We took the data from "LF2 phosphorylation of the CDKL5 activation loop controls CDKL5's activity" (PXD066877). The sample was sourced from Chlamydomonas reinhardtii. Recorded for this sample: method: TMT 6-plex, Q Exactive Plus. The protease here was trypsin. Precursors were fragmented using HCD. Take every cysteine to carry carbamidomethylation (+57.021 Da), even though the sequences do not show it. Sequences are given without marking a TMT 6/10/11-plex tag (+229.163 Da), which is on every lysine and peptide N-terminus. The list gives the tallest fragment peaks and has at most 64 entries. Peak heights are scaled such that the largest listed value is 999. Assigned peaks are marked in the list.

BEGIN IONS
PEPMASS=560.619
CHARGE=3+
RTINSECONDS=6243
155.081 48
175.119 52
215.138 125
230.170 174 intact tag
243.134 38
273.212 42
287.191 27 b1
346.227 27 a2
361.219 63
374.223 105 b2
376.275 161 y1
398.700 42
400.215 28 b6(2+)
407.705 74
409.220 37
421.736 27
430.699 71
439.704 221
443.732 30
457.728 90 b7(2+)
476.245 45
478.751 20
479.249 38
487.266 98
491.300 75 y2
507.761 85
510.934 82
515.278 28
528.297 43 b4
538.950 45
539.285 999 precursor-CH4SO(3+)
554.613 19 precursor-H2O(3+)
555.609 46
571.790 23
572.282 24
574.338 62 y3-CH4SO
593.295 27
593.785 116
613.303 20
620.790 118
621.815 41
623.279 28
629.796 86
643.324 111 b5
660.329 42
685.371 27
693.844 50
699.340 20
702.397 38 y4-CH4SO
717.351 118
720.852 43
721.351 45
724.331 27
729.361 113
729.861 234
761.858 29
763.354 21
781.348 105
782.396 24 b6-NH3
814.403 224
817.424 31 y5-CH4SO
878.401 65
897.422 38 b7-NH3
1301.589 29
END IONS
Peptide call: GSPGDRDQM[Oxidation]DK [90%]
Modifications: oxidation on M9
Intensity explained: 40%
Backbone bonds with an ion: 8 of 10
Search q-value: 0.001
Precursor neutral mass: 1678.835 Da
Order taken from the database: P3-G4, Q8-M9